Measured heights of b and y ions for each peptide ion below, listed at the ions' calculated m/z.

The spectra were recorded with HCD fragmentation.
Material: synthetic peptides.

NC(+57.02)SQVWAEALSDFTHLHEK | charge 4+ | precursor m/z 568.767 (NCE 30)
<peaks>
• mass:147.113 y:22 annotation:y1
• mass:275.081 y:32 annotation:b2
• mass:276.155 y:6 annotation:y2
• mass:413.214 y:28 annotation:y3
• mass:456.240 y:7 annotation:y7^2
• mass:490.171 y:42 annotation:b4
• mass:513.754 y:15 annotation:y8^2
• mass:526.298 y:8 annotation:y4
• mass:557.270 y:85 annotation:y9^2
• mass:589.240 y:84 annotation:b5
• mass:613.812 y:56 annotation:y10^2
• mass:649.330 y:100 annotation:y11^2
• mass:663.357 y:21 annotation:y5
• mass:713.852 y:68 annotation:y12^2
• mass:749.370 y:91 annotation:y13^2
• mass:764.405 y:23 annotation:y6
• mass:775.319 y:13 annotation:b6
• mass:842.410 y:20 annotation:y14^2
• mass:911.473 y:21 annotation:y7
• mass:1026.500 y:20 annotation:y8
• mass:1113.532 y:48 annotation:y9
• mass:1297.654 y:6 annotation:y11
</peaks>

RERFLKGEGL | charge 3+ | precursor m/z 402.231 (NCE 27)
<peaks>
• mass:132.102 y:29 annotation:y1
• mass:189.123 y:23 annotation:y2
• mass:221.630 y:6 annotation:b3^2
• mass:351.706 y:9 annotation:b5^2
• mass:415.753 y:14 annotation:b6^2
• mass:444.264 y:14 annotation:b7^2
• mass:508.785 y:63 annotation:b8^2
• mass:537.296 y:100 annotation:b9^2
</peaks>

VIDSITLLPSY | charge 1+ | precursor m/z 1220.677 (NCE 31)
<peaks>
• mass:182.081 y:6 annotation:y1
• mass:213.160 y:48 annotation:b2
• mass:269.113 y:13 annotation:y2
• mass:328.187 y:38 annotation:b3
• mass:366.166 y:88 annotation:y3
• mass:415.219 y:54 annotation:b4
• mass:479.250 y:37 annotation:y4
• mass:528.303 y:40 annotation:b5
• mass:629.350 y:100 annotation:b6
• mass:742.435 y:46 annotation:b7
• mass:855.519 y:13 annotation:b8
</peaks>

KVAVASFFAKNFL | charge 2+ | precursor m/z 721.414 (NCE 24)
<peaks>
• mass:132.102 y:2 annotation:y1
• mass:228.171 y:13 annotation:b2
• mass:279.170 y:13 annotation:y2
• mass:299.208 y:9 annotation:b3
• mass:393.213 y:12 annotation:y3
• mass:398.276 y:22 annotation:b4
• mass:469.313 y:21 annotation:b5
• mass:521.308 y:16 annotation:y4
• mass:525.311 y:7 annotation:b10^2
• mass:556.345 y:10 annotation:b6
• mass:582.332 y:31 annotation:b11^2
• mass:592.345 y:12 annotation:y5
• mass:655.866 y:100 annotation:b12^2
• mass:657.366 y:1 annotation:y12^2
• mass:703.414 y:16 annotation:b7
• mass:739.414 y:13 annotation:y6
• mass:850.482 y:13 annotation:b8
• mass:886.482 y:9 annotation:y7
• mass:921.519 y:22 annotation:b9
• mass:973.514 y:19 annotation:y8
• mass:1044.551 y:26 annotation:y9
• mass:1049.614 y:23 annotation:b10
• mass:1143.620 y:9 annotation:y10
• mass:1163.657 y:6 annotation:b11
• mass:1214.657 y:28 annotation:y11
• mass:1313.725 y:11 annotation:y12
</peaks>

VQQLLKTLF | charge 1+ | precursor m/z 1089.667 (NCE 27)
<peaks>
• mass:228.134 y:12 annotation:b2
• mass:356.193 y:62 annotation:b3
• mass:469.277 y:77 annotation:b4
• mass:508.313 y:58 annotation:y4
• mass:582.361 y:79 annotation:b5
• mass:621.397 y:24 annotation:y5
• mass:710.456 y:23 annotation:b6
• mass:734.481 y:10 annotation:y6
• mass:811.504 y:100 annotation:b7
• mass:862.540 y:9 annotation:y7
• mass:924.588 y:84 annotation:b8
</peaks>

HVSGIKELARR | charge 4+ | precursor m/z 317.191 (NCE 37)
<peaks>
• mass:175.119 y:85 annotation:y1
• mass:201.632 y:5 annotation:y3^2
• mass:237.135 y:100 annotation:b2
• mass:258.174 y:38 annotation:y4^2
• mass:322.696 y:57 annotation:y5^2
• mass:324.167 y:12 annotation:b3
• mass:331.220 y:3 annotation:y2
• mass:376.208 y:1 annotation:b7^2
• mass:381.188 y:42 annotation:b4
• mass:386.743 y:53 annotation:y6^2
• mass:402.257 y:10 annotation:y3
• mass:443.285 y:4 annotation:y7^2
• mass:471.796 y:7 annotation:y8^2
• mass:494.272 y:4 annotation:b5
• mass:644.384 y:7 annotation:y5
</peaks>

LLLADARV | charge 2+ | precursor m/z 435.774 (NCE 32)
<peaks>
• mass:118.086 y:4 annotation:y1
• mass:227.175 y:31 annotation:b2
• mass:274.187 y:1 annotation:y2
• mass:340.259 y:2 annotation:b3
• mass:345.224 y:60 annotation:y3
• mass:460.251 y:17 annotation:y4
• mass:531.289 y:41 annotation:y5
• mass:644.373 y:100 annotation:y6
• mass:757.457 y:16 annotation:y7
</peaks>